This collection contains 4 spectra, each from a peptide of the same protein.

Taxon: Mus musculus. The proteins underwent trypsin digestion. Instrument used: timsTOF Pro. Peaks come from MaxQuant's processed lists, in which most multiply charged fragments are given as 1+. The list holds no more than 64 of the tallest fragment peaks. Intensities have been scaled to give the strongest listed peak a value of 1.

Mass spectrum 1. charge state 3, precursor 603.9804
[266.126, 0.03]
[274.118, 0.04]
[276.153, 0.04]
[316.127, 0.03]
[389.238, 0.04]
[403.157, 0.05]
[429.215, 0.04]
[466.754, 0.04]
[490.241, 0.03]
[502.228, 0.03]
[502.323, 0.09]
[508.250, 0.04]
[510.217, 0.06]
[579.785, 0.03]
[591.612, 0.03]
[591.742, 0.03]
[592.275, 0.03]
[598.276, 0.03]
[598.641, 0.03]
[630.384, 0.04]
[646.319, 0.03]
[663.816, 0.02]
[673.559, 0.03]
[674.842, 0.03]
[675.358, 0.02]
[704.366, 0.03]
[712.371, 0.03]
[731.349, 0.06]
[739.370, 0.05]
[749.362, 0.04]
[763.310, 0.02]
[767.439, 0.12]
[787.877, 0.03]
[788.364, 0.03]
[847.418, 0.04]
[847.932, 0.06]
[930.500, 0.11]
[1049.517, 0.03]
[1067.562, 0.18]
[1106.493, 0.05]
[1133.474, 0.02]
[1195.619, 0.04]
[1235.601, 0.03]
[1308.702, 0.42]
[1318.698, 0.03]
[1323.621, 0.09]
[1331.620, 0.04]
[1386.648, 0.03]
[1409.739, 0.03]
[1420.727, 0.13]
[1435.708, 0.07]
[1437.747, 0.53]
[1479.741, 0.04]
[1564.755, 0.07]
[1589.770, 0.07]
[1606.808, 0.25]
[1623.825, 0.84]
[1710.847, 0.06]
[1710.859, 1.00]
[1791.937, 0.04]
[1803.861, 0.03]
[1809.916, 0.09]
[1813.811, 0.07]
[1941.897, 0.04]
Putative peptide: VSWELQHYHQLLEK
Confidence: 99%
Annotation:
* 276.153 = y2
* 389.238 = y3
* 502.323 = y4
* 630.384 = y5
* 767.439 = y6
* 930.500 = y7
* 1067.562 = y8
* 1195.619 = y9
* 1308.702 = y10
* 1437.747 = y11
* 1623.825 = y12
* 1710.859 = y13
* 502.228 = b4
* 1420.727 = y11-NH3
* 1606.808 = y12-NH3
* 847.418 = y13-NH3++
* 1809.916 = p
* 266.126 = int(QH)
* 274.118 = int(SW)
* 316.127 = int(WE)
* 403.157 = int(SWE)
* 429.215 = int(WEL)
* 508.250 = int(ELQH)

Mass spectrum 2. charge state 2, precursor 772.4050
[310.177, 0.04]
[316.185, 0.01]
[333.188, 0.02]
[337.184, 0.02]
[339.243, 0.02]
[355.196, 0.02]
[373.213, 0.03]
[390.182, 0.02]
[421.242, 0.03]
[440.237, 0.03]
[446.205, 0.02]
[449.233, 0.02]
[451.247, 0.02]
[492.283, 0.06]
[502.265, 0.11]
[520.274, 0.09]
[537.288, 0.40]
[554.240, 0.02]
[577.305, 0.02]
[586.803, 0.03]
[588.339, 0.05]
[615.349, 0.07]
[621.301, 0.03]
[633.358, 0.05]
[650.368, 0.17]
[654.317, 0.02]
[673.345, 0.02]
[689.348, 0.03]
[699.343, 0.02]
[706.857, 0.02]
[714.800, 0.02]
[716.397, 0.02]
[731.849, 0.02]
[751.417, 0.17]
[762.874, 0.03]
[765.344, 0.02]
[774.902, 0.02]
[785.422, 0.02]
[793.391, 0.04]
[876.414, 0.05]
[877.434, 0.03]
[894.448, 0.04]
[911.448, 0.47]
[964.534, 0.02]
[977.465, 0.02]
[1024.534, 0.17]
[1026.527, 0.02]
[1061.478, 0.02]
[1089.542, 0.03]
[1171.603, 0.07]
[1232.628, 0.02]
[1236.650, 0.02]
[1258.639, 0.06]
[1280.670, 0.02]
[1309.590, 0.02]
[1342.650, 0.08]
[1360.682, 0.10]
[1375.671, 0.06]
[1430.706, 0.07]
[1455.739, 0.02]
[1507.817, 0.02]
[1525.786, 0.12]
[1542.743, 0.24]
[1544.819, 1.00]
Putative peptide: LATSFIC[+57.0215]TLPAGHR
Confidence: 99%
Annotation:
* 440.237 = y4
* 537.288 = y5
* 650.368 = y6
* 751.417 = y7
* 911.448 = y8
* 1024.534 = y9
* 1171.603 = y10
* 1258.639 = y11
* 1430.706 = y13
* 373.213 = b4
* 520.274 = b5
* 633.358 = b6
* 793.391 = b7
* 894.448 = b8
* 1232.628 = b12
* 577.305 = y10-H2O++
* 621.301 = y11-NH3++
* 1342.650 = y12-NH3
* 706.857 = y13-H2O++
* 355.196 = b4-H2O
* 502.265 = b5-H2O
* 615.349 = b6-H2O
* 876.414 = b8-H2O
* 492.283 = a5

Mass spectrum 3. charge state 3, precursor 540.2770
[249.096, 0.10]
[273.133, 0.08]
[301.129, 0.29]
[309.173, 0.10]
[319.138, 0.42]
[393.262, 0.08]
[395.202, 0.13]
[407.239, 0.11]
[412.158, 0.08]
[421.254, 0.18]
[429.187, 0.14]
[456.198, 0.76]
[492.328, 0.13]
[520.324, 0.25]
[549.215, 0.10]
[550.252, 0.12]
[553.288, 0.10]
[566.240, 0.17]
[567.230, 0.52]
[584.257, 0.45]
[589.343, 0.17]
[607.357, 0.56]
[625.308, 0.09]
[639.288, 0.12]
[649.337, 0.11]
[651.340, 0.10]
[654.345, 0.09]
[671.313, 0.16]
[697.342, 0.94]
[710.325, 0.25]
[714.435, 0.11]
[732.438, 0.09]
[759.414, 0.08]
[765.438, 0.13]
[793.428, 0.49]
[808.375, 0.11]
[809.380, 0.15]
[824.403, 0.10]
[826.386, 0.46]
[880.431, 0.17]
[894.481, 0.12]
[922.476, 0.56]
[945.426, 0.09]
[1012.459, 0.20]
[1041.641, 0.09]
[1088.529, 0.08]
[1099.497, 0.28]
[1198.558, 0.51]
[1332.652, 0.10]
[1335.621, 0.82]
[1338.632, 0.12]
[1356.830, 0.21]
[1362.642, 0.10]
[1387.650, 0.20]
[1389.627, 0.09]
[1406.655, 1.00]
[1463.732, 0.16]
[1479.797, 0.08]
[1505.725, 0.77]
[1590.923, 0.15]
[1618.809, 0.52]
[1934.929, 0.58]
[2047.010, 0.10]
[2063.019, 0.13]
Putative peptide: LVAHVSWELQHYH
Confidence: 99%
Annotation:
* 319.138 = y2
* 456.198 = y3
* 584.257 = y4
* 697.342 = y5
* 826.386 = y6
* 1012.459 = y7
* 1099.497 = y8
* 550.252 = y8++
* 1198.558 = y9
* 1335.621 = y10
* 1406.655 = y11
* 1505.725 = y12
* 421.254 = b4
* 520.324 = b5
* 607.357 = b6
* 793.428 = b7
* 922.476 = b8
* 1463.732 = b12
* 301.129 = y2-H2O
* 567.230 = y4-NH3
* 808.375 = y6-H2O
* 1389.627 = y11-NH3
* 589.343 = b6-H2O
* 393.262 = a4
* 492.328 = a5
* 765.438 = a7
* 894.481 = a8
* 1618.809 = p
* 395.202 = int(AHVS)
* 407.239 = int(VAHV)
* 429.187 = int(QHY)

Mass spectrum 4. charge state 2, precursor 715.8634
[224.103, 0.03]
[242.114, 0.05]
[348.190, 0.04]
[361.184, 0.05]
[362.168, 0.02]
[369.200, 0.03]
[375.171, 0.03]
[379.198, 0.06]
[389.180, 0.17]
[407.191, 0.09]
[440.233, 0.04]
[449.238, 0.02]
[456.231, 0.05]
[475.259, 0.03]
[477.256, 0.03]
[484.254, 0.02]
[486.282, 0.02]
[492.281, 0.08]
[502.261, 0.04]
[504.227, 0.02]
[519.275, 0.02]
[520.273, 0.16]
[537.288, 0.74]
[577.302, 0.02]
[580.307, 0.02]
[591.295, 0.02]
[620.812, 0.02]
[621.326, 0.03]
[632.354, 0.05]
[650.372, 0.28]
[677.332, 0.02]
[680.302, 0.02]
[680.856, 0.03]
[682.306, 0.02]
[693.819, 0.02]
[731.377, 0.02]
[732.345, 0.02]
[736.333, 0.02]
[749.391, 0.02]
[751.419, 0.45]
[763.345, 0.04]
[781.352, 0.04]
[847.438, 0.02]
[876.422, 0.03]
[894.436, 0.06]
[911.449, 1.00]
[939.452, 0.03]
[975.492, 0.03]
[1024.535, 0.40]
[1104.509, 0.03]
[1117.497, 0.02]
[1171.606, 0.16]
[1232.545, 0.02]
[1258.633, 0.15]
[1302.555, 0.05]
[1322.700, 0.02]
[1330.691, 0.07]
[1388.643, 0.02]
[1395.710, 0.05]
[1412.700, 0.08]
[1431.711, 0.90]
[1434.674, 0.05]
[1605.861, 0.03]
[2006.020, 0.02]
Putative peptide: ATSFIC[+57.0215]TLPAGHR
Confidence: 99%
Annotation:
* 369.200 = y3
* 440.233 = y4
* 537.288 = y5
* 650.372 = y6
* 751.419 = y7
* 911.449 = y8
* 456.231 = y8++
* 1024.535 = y9
* 1171.606 = y10
* 1258.633 = y11
* 407.191 = b4
* 520.273 = b5
* 680.302 = b6
* 781.352 = b7
* 894.436 = b8
* 577.302 = y10-H2O++
* 620.812 = y11-H2O++
* 242.114 = b3-H2O
* 389.180 = b4-H2O
* 502.261 = b5-H2O
* 763.345 = b7-H2O
* 876.422 = b8-H2O
* 379.198 = a4
* 492.281 = a5
* 348.190 = int(SFI)
* 375.171 = int(IC[+57.0215]T)
* 449.238 = int(TSFI)

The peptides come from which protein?
Methionine--tRNA ligase, cytoplasmic (Mars1, Q68FL6).

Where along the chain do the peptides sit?
LVAHVSWELQHYH (683-695), VSWELQHYHQLLEK (687-700), LATSFICTLPAGHR (783-796), ATSFICTLPAGHR (784-796).

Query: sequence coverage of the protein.
32 of 902 residues; coverage 4%.